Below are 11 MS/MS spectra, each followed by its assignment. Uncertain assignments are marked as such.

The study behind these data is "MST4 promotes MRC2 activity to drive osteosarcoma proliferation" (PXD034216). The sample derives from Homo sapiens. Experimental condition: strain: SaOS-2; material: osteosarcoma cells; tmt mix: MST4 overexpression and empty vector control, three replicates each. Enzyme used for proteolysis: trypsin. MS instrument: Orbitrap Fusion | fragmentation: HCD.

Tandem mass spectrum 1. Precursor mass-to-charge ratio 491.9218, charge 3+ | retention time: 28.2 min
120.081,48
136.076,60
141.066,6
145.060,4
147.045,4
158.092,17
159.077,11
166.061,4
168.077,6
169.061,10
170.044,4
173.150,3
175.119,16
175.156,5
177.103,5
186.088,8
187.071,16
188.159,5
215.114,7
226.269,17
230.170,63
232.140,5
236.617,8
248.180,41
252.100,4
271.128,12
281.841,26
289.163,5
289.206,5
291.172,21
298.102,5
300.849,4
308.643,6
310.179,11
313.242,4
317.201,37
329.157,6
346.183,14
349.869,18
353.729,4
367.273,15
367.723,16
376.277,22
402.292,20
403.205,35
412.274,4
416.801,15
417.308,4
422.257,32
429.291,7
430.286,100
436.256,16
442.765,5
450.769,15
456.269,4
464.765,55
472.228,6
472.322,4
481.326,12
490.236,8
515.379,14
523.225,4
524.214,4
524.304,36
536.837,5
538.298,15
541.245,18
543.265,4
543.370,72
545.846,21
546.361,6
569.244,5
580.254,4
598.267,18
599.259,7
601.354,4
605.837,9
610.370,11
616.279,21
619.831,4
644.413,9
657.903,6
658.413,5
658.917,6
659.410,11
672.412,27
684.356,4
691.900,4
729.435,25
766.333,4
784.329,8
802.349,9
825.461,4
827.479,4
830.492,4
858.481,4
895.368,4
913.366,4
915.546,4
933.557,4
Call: [TMT6plex]-SLLEGEGS[Dehydrated]SGGGGR 0.70 / [TMT6plex]-SLLEGEGSS[Dehydrated]GGGGR 0.20
These differ only in where the modification sits.
Protein match: Keratin, type I cytoskeletal 10 (KRT10, P13645)
Ion assignments (best match): 175.119 -> y1; 232.140 -> y2; 289.163 -> y3; 346.183 -> y4; 403.205 -> y5; 490.236 -> y6; 616.279 -> y8; 308.643 -> y8++; 802.349 -> y10; 317.201 -> b1; 430.286 -> b2; 543.370 -> b3; 672.412 -> b4; 729.435 -> b5; 858.481 -> b6; 158.092 -> y1-NH3; 215.114 -> y2-NH3; 329.157 -> y4-NH3; 472.228 -> y6-H2O; 236.617 -> y6-H2O++; 541.245 -> y7-H2O; 271.128 -> y7-H2O++; 598.267 -> y8-H2O; 599.259 -> y8-NH3; 784.329 -> y10-H2O; 412.274 -> b2-H2O; 289.206 -> a1; 402.292 -> a2; 515.379 -> a3; 644.413 -> a4; 230.170 -> tag ion

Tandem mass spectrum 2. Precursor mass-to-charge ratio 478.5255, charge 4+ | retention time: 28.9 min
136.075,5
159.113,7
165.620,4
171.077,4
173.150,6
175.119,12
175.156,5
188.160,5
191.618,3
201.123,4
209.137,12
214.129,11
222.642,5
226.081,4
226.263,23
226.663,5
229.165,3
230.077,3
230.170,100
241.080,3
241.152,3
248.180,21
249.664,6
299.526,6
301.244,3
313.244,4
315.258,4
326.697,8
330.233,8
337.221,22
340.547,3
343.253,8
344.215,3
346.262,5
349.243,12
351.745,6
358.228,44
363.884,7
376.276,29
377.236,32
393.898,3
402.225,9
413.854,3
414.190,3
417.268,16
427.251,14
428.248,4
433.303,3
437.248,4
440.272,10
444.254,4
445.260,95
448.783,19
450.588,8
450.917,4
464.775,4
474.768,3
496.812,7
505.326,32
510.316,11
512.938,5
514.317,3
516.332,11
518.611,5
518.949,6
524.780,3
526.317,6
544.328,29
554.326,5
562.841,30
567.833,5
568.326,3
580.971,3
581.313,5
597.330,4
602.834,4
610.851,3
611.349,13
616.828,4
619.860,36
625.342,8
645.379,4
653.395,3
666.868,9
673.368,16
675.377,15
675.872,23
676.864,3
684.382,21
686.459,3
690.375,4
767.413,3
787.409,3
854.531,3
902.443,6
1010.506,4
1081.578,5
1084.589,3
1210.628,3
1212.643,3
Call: [TMT6plex]-QSVENDIH[Carbamidomethyl]GLRK[TMT6plex] 0.75
Ion assignments: 376.276 -> y1; 351.745 -> y4++; 448.783 -> y5++; 299.526 -> y5+++; 505.326 -> y6++; 337.221 -> y6+++; 562.841 -> y7++; 619.860 -> y8++; 684.382 -> y9++; 358.228 -> b1; 445.260 -> b2; 544.328 -> b3; 673.368 -> b4; 787.409 -> b5; 902.443 -> b6; 440.272 -> y5-NH3++; 496.812 -> y6-NH3++; 554.326 -> y7-NH3++; 610.851 -> y8-H2O++; 611.349 -> y8-NH3++; 675.377 -> y9-H2O++; 675.872 -> y9-NH3++; 427.251 -> b2-H2O; 526.317 -> b3-H2O; 330.233 -> a1; 417.268 -> a2; 516.332 -> a3; 645.379 -> a4; 230.077 -> int(ND); 230.170 -> tag ion

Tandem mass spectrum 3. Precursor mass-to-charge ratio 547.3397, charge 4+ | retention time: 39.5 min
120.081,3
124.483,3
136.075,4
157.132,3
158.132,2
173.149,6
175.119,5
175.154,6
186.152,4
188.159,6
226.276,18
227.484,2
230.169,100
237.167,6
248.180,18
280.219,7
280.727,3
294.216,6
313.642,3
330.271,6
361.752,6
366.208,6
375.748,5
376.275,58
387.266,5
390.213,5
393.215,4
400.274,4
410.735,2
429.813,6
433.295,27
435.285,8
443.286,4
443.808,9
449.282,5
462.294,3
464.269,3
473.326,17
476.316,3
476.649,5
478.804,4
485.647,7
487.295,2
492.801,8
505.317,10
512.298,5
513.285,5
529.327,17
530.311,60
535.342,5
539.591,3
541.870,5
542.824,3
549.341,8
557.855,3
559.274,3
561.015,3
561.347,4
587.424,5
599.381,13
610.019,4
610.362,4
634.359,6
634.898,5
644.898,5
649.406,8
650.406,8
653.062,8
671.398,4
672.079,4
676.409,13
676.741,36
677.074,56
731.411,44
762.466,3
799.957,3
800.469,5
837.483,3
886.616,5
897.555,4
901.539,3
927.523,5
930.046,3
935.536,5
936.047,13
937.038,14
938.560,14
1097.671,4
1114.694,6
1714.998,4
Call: [TMT6plex]-K[TMT6plex]YFSLK[TMT6plex]PEEK[TMT6plex] at M+1 0.99
Calculated monoisotopic mass: 2184.3330 Da
Share of listed intensity explained: 34%
Protein match: CD2-associated protein (CD2AP, Q9Y5K6)
Ion assignments: 376.275 -> y1; 505.317 -> y2; 634.359 -> y3; 731.411 -> y4; 366.208 -> y4++; 644.898 -> y7++; 799.957 -> y9++; 587.424 -> b1; 294.216 -> b1++; 375.748 -> b2++; 897.555 -> b3; 449.282 -> b3++; 492.801 -> b4++; 1097.671 -> b5; 549.341 -> b5++; 485.647 -> b6+++; 561.015 -> b8+++; 120.081 -> Imm-F; 136.075 -> Imm-Y; 230.169 -> tag ion; 561.347 -> b8+++ isotope

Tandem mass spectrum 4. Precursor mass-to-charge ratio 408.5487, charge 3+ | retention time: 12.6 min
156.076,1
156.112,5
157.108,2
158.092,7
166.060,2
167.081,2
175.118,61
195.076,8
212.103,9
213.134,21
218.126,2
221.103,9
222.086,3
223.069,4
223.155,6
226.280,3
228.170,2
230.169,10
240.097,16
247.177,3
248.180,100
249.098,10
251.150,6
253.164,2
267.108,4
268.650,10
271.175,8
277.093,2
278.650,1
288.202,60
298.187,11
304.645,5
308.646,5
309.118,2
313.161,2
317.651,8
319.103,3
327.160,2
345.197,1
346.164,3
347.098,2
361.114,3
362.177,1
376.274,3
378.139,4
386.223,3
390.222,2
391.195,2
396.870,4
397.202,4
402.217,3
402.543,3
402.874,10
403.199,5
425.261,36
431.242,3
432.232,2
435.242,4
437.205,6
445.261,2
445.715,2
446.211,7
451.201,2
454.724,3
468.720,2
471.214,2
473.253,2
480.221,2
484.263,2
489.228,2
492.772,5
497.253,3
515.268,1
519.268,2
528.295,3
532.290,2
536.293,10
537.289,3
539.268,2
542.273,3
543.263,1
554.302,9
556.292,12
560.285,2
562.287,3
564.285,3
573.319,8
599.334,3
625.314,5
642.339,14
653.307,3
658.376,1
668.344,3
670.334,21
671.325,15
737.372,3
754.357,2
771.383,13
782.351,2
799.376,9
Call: [TMT6plex]-Q[Ammonia-loss]QSNEHLR 0.35 / [TMT6plex]-QQ[Ammonia-loss]SNEHLR 0.35
These differ only in where the modification sits.
Ion assignments (best match): 175.118 -> y1; 288.202 -> y2; 425.261 -> y3; 213.134 -> y3++; 554.302 -> y4; 668.344 -> y5; 556.292 -> b3; 670.334 -> b4; 799.376 -> b5; 468.720 -> b6++; 157.108 -> y1-H2O; 158.092 -> y1-NH3; 271.175 -> y2-NH3; 536.293 -> y4-H2O; 268.650 -> y4-H2O++; 737.372 -> y6-H2O; 539.268 -> b3-NH3; 653.307 -> b4-NH3; 782.351 -> b5-NH3; 528.295 -> a3; 642.339 -> a4; 771.383 -> a5; 402.543 -> prec-H2O+++; 402.874 -> prec-NH3+++; 223.155 -> int(HL-CO); 249.098 -> int(EH-H2O); 251.150 -> int(HL); 267.108 -> int(EH); 230.169 -> tag ion

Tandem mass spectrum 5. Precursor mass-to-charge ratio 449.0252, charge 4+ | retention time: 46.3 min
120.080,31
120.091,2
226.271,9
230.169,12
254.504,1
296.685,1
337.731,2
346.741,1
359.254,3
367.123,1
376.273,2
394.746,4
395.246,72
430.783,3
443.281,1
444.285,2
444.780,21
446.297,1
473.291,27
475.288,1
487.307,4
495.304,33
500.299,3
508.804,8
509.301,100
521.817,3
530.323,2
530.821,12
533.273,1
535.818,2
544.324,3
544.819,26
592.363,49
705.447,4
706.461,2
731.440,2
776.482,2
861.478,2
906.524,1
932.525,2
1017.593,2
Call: [TMT6plex]-K[TMT6plex]SDVEAIFS[Dehydrated]K[TMT6plex] 0.90
Calculated monoisotopic mass: 1792.0703 Da
Mass error: +0.8 ppm
Share of listed intensity explained: 71%
Ion assignments: 376.273 -> y1; 592.363 -> y3; 296.685 -> y3++; 705.447 -> y4; 776.482 -> y5; 337.731 -> b2++; 395.246 -> b3++; 444.780 -> b4++; 1017.593 -> b5; 509.301 -> b5++; 544.819 -> b6++; 500.299 -> b5-H2O++; 535.818 -> b6-H2O++; 120.080 -> Imm-F; 230.169 -> tag ion

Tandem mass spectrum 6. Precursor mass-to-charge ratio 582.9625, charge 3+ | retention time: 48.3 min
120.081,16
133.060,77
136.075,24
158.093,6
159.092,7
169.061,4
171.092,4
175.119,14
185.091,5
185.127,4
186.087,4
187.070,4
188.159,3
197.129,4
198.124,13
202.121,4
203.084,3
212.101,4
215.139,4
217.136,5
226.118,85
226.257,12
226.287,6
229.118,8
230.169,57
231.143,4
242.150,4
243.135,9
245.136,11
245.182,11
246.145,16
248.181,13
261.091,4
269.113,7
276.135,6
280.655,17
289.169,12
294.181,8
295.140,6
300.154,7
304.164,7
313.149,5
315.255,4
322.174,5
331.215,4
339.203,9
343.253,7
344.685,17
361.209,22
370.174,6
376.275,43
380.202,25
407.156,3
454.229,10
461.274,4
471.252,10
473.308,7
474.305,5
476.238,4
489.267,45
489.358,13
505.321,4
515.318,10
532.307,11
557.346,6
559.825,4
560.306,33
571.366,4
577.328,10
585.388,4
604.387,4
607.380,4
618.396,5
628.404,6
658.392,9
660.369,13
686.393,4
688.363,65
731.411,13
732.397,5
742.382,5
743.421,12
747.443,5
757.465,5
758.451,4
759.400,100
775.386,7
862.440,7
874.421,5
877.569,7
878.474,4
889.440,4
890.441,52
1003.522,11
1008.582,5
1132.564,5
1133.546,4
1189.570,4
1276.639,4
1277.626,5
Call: [TMT6plex]-MQAQAMLEGSPQLN 0.99
Calculated monoisotopic mass: 1745.8643 Da
Mass error: +0.8 ppm
Share of listed intensity explained: 47%
Protein match: Mitochondrial adenyl nucleotide antiporter SLC25A24 (SLC25A24, Q6NUK1)
Ion assignments: 133.060 -> y1; 246.145 -> y2; 471.252 -> y4; 361.209 -> b1; 489.267 -> b2; 560.306 -> b3; 688.363 -> b4; 759.400 -> b5; 890.441 -> b6; 1003.522 -> b7; 1132.564 -> b8; 229.118 -> y2-NH3; 454.229 -> y4-NH3; 461.274 -> a2; 532.307 -> a3; 660.369 -> a4; 862.440 -> a6; 295.140 -> int(SPQ-H2O); 300.154 -> int(LEG); 313.149 -> int(SPQ); 339.203 -> int(PQL); 370.174 -> int(GSPQ); 230.169 -> tag ion

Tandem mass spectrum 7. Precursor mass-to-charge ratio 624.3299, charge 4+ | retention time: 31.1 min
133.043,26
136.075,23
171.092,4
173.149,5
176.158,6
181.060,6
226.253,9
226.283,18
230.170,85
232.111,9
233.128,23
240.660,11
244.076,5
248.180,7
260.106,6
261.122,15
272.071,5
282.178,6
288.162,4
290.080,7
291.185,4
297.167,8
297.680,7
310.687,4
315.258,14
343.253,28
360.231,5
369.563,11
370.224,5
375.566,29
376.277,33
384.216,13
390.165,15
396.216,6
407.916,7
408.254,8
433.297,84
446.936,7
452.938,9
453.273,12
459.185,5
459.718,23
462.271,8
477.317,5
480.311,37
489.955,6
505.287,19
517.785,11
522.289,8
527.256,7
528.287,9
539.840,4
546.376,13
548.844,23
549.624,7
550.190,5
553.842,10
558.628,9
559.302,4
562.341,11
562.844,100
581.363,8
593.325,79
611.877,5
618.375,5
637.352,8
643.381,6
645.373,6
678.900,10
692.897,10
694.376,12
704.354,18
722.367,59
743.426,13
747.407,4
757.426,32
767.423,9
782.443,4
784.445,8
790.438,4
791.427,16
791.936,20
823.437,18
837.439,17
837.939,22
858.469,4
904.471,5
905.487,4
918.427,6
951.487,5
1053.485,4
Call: [TMT6plex]-IHTGEK[TMT6plex]PYEC[Carbamidomethyl]VEC[Carbamidomethyl]GK[TMT6plex] 0.90
Calculated monoisotopic mass: 2493.2965 Da
Mass error: -2.4 ppm
Share of listed intensity explained: 68%
Ion assignments: 376.277 -> y1; 433.297 -> y2; 593.325 -> y3; 297.167 -> y3++; 722.367 -> y4; 343.253 -> b1; 480.311 -> b2; 240.660 -> b2++; 581.363 -> b3; 291.185 -> b3++; 767.423 -> b5; 384.216 -> b5++; 562.844 -> b6++; 375.566 -> b6+++; 407.916 -> b7+++; 692.897 -> b8++; 462.271 -> b8+++; 757.426 -> b9++; 505.287 -> b9+++; 837.439 -> b10++; 558.628 -> b10+++; 951.487 -> b12++; 704.354 -> y4-H2O; 282.178 -> b3-H2O++; 310.687 -> b4-H2O++; 553.842 -> b6-H2O++; 315.258 -> a1; 232.111 -> int(C[Carbamidomethyl]V-CO); 233.128 -> int(PY-CO); 260.106 -> int(C[Carbamidomethyl]V); 261.122 -> int(PY); 272.071 -> int(EC[Carbamidomethyl]-H2O); 290.080 -> int(EC[Carbamidomethyl]); 390.165 -> int(PYE); 645.373 -> int(TGEK[TMT6plex]); 133.043 -> Imm-C(cam); 136.075 -> Imm-Y; 230.170 -> tag ion; 408.254 -> b7+++ isotope; 837.939 -> b10++ isotope

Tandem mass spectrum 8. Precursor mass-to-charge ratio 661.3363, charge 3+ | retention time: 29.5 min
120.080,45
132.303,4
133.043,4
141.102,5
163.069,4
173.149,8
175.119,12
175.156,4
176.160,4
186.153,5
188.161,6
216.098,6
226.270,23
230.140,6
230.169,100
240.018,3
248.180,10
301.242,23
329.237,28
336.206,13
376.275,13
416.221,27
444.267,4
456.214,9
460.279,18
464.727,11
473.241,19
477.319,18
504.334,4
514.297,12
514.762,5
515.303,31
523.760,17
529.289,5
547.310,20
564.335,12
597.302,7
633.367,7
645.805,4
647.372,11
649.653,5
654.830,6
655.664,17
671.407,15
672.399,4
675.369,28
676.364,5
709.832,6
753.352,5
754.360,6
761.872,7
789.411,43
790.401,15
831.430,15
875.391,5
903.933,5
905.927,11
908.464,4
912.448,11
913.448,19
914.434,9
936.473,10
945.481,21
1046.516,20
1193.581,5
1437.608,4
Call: [TMT6plex]-VMSQNFTNC[Carbamidomethyl]H[Carbamidomethyl]TK[TMT6plex] 0.90
Calculated monoisotopic mass: 1980.9915 Da
Mass error: -2.3 ppm
Share of listed intensity explained: 67%
Protein match: Ras GTPase-activating protein-binding protein 1 (G3BP1, Q13283)
Ion assignments: 376.275 -> y1; 477.319 -> y2; 671.407 -> y3; 336.206 -> y3++; 831.430 -> y4; 416.221 -> y4++; 945.481 -> y5; 473.241 -> y5++; 1046.516 -> y6; 523.760 -> y6++; 1193.581 -> y7; 597.302 -> y7++; 761.872 -> y10++; 329.237 -> b1; 460.279 -> b2; 547.310 -> b3; 675.369 -> b4; 789.411 -> b5; 936.473 -> b6; 753.352 -> b10++; 464.727 -> y5-NH3++; 514.762 -> y6-H2O++; 645.805 -> y8-NH3++; 709.832 -> y9-NH3++; 301.242 -> a1; 647.372 -> a4; 655.664 -> prec-NH3+++; 216.098 -> int(SQ); 120.080 -> Imm-F; 133.043 -> Imm-C(cam); 230.169 -> tag ion

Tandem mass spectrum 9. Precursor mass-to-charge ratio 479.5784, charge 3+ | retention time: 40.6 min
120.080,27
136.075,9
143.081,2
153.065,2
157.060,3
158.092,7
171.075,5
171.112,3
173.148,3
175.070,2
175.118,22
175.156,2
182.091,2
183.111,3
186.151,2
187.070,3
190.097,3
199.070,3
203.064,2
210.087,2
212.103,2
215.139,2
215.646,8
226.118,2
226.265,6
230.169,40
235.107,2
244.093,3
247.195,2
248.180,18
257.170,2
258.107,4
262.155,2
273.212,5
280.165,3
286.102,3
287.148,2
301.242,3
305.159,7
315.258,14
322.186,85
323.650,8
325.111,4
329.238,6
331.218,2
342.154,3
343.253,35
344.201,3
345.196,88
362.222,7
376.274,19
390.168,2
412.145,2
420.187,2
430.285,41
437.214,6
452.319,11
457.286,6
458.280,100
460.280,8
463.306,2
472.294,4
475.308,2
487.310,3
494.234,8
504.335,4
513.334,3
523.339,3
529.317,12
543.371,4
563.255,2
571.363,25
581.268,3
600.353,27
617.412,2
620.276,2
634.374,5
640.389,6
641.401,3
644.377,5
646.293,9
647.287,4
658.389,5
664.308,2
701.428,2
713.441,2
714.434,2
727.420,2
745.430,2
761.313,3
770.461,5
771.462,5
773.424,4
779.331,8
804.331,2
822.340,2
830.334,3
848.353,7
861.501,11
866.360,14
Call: [TMT6plex]-DIISDT[Dehydrated]SGDFR 0.80 / [TMT6plex]-DIISDTS[Dehydrated]GDFR 0.10
These differ only in where the modification sits.
Ion assignments (best match): 175.118 -> y1; 322.186 -> y2; 437.214 -> y3; 494.234 -> y4; 581.268 -> y5; 664.308 -> y6; 779.331 -> y7; 390.168 -> y7++; 866.360 -> y8; 345.196 -> b1; 458.280 -> b2; 571.363 -> b3; 658.389 -> b4; 773.424 -> b5; 158.092 -> y1-NH3; 305.159 -> y2-NH3; 420.187 -> y3-NH3; 563.255 -> y5-H2O; 646.293 -> y6-H2O; 323.650 -> y6-H2O++; 761.313 -> y7-H2O; 848.353 -> y8-H2O; 640.389 -> b4-H2O; 430.285 -> a2; 543.371 -> a3; 745.430 -> a5; 143.081 -> int(T[Dehydrated]S-CO); 153.065 -> int(T[Dehydrated]S-H2O); 171.075 -> int(T[Dehydrated]S); 175.070 -> int(SD-CO); 199.070 -> int(DT[Dehydrated]); 203.064 -> int(SD); 286.102 -> int(SDT[Dehydrated]); 120.080 -> Imm-F; 230.169 -> tag ion

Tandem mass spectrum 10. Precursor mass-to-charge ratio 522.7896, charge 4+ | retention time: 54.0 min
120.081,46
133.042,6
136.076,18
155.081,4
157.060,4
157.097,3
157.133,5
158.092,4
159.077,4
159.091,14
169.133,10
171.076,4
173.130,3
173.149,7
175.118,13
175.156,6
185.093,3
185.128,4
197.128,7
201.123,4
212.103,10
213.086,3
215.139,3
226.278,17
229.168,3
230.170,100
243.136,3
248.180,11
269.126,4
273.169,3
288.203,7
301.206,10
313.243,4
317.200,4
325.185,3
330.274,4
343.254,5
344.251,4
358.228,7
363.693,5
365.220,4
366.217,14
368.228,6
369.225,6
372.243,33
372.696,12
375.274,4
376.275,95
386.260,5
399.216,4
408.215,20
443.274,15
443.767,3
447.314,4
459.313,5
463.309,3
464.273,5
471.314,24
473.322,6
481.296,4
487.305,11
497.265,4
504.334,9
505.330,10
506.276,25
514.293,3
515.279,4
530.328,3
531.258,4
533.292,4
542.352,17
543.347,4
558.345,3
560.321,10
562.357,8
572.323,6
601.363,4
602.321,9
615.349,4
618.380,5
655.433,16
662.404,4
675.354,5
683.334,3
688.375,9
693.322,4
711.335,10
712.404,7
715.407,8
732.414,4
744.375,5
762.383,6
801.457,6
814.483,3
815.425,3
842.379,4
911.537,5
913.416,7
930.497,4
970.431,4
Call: [TMT6plex]-FHTEALTALLSDD[Dehydrated]SK[TMT6plex] 0.55 / [TMT6plex]-FHTEALTALLSDDS[Dehydrated]K[TMT6plex] 0.20 / [TMT6plex]-FHTEALTALLSD[Dehydrated]DSK[TMT6plex] 0.10
These differ only in where the modification sits.
Protein match: Eukaryotic peptide chain release factor subunit 1 (ETF1, P62495)
Ion assignments (best match): 376.275 -> y1; 463.309 -> y2; 560.321 -> y3; 675.354 -> y4; 762.383 -> y5; 514.293 -> b2; 615.349 -> b3; 744.375 -> b4; 372.696 -> b4++; 815.425 -> b5; 408.215 -> b5++; 515.279 -> b7++; 363.693 -> b4-H2O++; 399.216 -> b5-H2O++; 506.276 -> b7-H2O++; 120.081 -> Imm-F; 230.170 -> tag ion

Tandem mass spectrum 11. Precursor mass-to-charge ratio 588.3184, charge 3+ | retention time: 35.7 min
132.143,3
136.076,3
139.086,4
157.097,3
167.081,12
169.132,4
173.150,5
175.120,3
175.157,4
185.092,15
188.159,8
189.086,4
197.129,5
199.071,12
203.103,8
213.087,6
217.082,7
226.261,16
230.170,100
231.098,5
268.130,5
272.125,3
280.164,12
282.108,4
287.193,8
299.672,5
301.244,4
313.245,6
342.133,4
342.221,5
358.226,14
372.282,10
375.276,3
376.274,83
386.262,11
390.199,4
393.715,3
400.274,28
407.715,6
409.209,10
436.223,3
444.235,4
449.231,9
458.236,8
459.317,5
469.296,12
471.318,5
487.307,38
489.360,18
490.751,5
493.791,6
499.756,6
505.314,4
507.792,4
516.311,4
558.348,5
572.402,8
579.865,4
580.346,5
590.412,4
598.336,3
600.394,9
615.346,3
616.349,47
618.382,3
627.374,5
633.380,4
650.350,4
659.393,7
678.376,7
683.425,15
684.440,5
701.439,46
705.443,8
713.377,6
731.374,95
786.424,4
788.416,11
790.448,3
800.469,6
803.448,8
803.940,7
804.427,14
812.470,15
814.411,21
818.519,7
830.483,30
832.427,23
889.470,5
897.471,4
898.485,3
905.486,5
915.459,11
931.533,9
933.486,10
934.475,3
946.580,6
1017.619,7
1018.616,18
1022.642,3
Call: no reliable match